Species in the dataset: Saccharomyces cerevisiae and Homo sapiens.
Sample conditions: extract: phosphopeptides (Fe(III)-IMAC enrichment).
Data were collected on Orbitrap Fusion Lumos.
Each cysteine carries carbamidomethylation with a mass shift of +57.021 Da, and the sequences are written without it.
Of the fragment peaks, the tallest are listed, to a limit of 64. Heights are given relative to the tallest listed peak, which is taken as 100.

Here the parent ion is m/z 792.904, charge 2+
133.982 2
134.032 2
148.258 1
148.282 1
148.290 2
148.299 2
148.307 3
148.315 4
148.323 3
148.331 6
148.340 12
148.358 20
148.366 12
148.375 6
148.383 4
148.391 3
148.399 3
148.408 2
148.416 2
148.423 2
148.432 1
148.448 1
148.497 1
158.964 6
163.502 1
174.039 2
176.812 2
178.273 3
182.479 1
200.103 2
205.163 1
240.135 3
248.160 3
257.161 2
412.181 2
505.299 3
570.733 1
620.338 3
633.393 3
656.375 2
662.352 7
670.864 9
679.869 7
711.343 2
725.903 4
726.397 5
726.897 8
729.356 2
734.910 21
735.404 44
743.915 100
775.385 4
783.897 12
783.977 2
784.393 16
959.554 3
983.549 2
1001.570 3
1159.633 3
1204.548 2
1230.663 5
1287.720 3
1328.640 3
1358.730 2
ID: KQASAAVS[Phospho]EKKETK
Confidence: very high, 98%
Chemical formula: C63H114N19O26P
Theoretical neutral mass: 1583.7920 Da
Cleavages seen: 6 of 13
Neutral mass: 1583.793 Da
Order taken from the database: K1-Q2, A3-V7, K11-E12, T13-K14
Interpreted peaks: precursor-H3PO4(2+) 743.915, precursor-NH3(2+) 784.393, precursor-H2O(2+) 783.897, b13-H3PO4(2+) 670.864, y13-H3PO4(2+) 679.869, y12-H3PO4 1230.663, y5 633.393, y4 505.299, y2 248.160, b12-H3PO4(2+) 620.338, b2-NH3 240.135, y9-H3PO4 1001.570, y12 1328.640, y11-H3PO4 1159.633, b7 656.375, b8(2+) 412.181, b13-NH3(2+) 711.343, int(QA) 200.103, b2 257.161, y13-H3PO4 1358.730